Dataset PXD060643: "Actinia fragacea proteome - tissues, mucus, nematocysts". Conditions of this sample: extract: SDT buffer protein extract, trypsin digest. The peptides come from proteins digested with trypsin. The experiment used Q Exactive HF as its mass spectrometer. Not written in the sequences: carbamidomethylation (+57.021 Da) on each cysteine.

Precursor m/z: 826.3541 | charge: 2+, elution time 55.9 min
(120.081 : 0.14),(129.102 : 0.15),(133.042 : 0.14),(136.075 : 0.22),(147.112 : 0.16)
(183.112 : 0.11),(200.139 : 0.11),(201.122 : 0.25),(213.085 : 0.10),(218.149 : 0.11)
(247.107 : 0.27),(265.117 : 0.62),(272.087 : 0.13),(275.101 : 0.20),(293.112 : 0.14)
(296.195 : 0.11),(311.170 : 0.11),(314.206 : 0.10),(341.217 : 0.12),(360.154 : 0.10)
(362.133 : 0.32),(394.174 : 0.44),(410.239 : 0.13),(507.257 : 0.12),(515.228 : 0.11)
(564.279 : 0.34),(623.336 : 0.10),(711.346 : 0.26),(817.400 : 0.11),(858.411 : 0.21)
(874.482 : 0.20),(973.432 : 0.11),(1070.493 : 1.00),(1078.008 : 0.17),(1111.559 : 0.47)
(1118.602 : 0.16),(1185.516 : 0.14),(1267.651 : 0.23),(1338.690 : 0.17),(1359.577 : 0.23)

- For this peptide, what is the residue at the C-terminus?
  Lysine, K.

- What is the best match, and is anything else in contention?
  1) EYSSDPDFFGICSK - 99%

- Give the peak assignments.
  120.081: imm. F
129.102: y1-H2O
133.042: imm. C(cam)
136.075: imm. Y
147.112: y1
213.085: int. DP
265.117: a2
275.101: b2-H2O
293.112: b2
360.154: int. PDF
362.133: b3-H2O
394.174: y3
507.257: y4
564.279: y5
711.346: y6
858.411: y7
973.432: y8
1070.493: y9
1185.516: y10
1359.577: y12